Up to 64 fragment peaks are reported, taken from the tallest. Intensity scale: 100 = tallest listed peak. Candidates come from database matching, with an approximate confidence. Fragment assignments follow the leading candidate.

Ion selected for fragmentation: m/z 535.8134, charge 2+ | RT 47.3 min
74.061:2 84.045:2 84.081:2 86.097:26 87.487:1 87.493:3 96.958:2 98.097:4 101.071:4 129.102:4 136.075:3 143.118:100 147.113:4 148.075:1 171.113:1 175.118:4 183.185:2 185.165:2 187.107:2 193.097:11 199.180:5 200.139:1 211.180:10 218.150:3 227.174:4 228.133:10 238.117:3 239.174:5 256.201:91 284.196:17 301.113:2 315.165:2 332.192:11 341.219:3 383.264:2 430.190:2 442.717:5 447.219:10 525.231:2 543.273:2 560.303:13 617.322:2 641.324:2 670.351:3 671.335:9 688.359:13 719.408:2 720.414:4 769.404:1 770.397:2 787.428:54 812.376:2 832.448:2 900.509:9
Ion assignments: y1 (147.113), y2 (218.150), y3 (332.192), y4 (447.219), y5 (560.303), y6 (688.359), y7 (787.428), y8 (900.509), b1 (171.113), b2 (284.196), b3 (383.264), y1-H2O (129.102), y2-H2O (200.139), y3-NH3 (315.165), y4-NH3 (430.190), y5-NH3 (543.273), y6-H2O (670.351), y6-NH3 (671.335), y7-NH3 (770.397), a1 (143.118), a2 (256.201), internal-VQ (228.133), internal-DNA (301.113), internal-IVQ (341.219), immonium Q-NH3 (84.045), immonium K-NH3 (84.081), immonium L/I (86.097), immonium Q (101.071)
Candidates, best first:
1. (cam)-LIVQIDNAK (0.85)
2. other (0.15)
Mods: carbamidomethylation on the N-terminus
Elemental formula: C47H83N13O15
Precursor mass error: -0.9 ppm
Bonds covered: 8 of 8
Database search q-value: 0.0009
Order taken from the database: none

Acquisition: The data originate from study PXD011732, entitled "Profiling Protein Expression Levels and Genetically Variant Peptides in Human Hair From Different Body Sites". Sampled organism(s): Homo sapiens. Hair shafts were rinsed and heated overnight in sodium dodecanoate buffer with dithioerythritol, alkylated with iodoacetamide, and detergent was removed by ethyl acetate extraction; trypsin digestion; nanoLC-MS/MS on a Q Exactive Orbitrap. Enzyme used for proteolysis: trypsin. The instrument in this experiment was Q Exactive; ions were fragmented by HCD.